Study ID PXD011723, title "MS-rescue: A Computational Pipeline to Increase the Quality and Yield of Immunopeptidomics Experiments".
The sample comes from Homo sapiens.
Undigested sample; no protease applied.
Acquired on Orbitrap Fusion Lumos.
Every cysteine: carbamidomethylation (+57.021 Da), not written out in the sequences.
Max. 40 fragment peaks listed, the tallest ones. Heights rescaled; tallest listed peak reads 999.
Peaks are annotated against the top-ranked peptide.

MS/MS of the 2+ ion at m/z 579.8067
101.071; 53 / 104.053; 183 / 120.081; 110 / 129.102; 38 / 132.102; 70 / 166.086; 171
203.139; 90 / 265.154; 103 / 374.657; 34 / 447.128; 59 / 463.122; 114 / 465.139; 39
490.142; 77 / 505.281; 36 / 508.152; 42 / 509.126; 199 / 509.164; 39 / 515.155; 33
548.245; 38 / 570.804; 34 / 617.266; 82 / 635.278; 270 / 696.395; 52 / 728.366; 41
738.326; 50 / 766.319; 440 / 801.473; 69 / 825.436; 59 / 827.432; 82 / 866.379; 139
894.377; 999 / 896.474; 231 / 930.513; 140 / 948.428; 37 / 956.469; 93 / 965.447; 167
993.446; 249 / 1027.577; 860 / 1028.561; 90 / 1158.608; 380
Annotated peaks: {"Imm-M": 104.05, "y1": 132.10, "y2": 203.14, "y9-H2O^2": 505.28, "parent-H2O^2": 570.80, "PEEKLV internal": 696.40, "b6": 728.37, "y7": 801.47, "b7": 827.43, "y8": 930.51, "b8": 956.47, "y9": 1027.58, "parent": 1158.61}
Peptide call: MPEEKLVEAL (0.99)
Modifications: none
Calculated monoisotopic mass: 1157.6002 Da
Matched intensity: 35%
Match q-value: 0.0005
Organism: Homo sapiens
Residues the ladder does not order: E4-L6